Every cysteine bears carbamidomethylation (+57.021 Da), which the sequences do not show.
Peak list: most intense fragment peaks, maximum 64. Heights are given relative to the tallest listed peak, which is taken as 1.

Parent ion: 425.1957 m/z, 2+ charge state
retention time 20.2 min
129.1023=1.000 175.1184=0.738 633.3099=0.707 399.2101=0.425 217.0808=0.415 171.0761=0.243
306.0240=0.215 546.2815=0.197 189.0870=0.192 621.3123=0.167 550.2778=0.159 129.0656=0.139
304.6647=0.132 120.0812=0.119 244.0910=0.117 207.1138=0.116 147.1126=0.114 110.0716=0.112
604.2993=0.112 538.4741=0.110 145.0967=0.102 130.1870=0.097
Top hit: TDSFSHR [highly likely]
Modified residues: none
Molecular formula: C35H52N12O13
Monoisotopic mass: 848.3777 Da
Precursor error: -1.0 ppm
Explained intensity: 51%
Backbone bonds with an ion: 4 of 6
Protein: Mucin-15 (MUC15, Q8N387)
Protein positions: 266-272
Measured neutral mass: 848.377 Da
Ions assigned: y1 +R 175.12; y3 +SH 399.21; y4 +F 546.28; y5 +S 633.31; b2 +TD 217.08; a2 189.09; imm(H) 110.07; imm(F) 120.08

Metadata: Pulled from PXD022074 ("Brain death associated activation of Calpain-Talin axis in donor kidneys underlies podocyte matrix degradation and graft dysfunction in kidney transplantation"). Sample: Homo sapiens. The digest was prepared with trypsin. Acquisition was done on Q Exactive HF.